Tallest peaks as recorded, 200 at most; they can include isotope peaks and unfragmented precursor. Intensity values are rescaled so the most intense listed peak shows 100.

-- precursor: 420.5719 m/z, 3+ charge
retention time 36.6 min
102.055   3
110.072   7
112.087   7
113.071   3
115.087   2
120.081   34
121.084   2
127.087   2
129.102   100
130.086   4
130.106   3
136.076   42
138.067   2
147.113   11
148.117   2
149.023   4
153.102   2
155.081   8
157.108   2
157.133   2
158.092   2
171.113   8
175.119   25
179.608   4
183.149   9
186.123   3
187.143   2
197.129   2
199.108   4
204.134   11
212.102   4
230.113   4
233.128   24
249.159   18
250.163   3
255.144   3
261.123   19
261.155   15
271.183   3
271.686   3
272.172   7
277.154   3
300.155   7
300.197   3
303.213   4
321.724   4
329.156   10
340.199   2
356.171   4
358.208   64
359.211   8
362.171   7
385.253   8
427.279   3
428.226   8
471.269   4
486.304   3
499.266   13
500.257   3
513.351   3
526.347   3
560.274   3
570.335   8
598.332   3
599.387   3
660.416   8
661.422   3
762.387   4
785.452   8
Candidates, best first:
1) TPYIADLKPGGK (0.99)
PTMs: none
Elemental formula: C58H94N14O17
Monoisotopic mass: 1258.6921 Da
Error: +1.4 ppm
Explained intensity: 51%
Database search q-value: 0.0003
Neutral mass: 1258.694 Da
Residues the ladder does not order: T1-P2, A5-D6
Peaks accounted for: y1 +K at 147.113, y2 +G at 204.134, y3 +G at 261.155, y4 +P at 358.208, y4++ at 179.608, y5 +K at 486.304, y6 +L at 599.387, y6++ at 300.197, y8 +AD at 785.452, b2 +TP at 199.108, b3 +Y at 362.171, y1-H2O at 129.102, y1-NH3 at 130.086, y2-H2O at 186.123, y4-H2O at 340.199, a2 at 171.113, PGG internal at 212.102, IAD internal at 300.155, PYIAD internal at 560.274, imm Y at 136.076, y1-H2O isotope at 130.106, y1 isotope at 148.117, y4 isotope at 359.211
Another precursor seems to contribute: RGDVAVFKLPR [z=3] - y1 at 175.119, y2 at 272.172, b3 at 329.156, y3 at 385.253, b4 at 428.226, b5 at 499.266, y4 at 513.351, b6 at 598.332, y5 at 660.416

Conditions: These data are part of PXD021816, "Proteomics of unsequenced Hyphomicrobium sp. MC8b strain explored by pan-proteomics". The sample comes from Hyphomicrobium sp. MC8b. Digestion protease: trypsin. Instrument used: Q Exactive HF.